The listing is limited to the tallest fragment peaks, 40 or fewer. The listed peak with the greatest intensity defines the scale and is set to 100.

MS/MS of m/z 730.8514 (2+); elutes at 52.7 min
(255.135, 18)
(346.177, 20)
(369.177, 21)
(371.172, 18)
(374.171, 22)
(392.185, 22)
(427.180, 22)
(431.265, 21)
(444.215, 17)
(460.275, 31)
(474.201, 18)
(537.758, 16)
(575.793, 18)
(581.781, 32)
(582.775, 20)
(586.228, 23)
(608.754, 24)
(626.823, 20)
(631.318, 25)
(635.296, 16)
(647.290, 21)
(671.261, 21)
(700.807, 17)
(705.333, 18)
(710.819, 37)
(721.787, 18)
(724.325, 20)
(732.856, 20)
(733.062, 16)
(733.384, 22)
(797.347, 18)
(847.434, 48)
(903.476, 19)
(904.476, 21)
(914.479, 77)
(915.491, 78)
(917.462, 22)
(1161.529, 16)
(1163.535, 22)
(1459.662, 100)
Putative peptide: AEVSC[Carbamidomethyl]PIEDLAEK
Confidence: highly likely
Modified residues: carbamidomethylation on C5; Molecular formula: C61H101N15O24S; Theoretical neutral mass: 1459.6865 Da; Error: +1.2 ppm; Intensity explained: 23%; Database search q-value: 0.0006; Observed mass: 1459.688 Da; Order not shown by the fragments: A1-V3, P6-D9, L10-K13
Peak identities: y4 (460.275); y8 (914.479); y9++ (537.758); y10 (1161.529); b4-H2O (369.177); y8 isotope (915.491)

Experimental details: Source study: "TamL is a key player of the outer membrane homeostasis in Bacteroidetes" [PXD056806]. The sample analysed here came from Flavobacterium johnsoniae. Experimental condition: medium: CYE medium. The proteins had been digested by trypsin. Analysis was carried out on timsTOF Pro.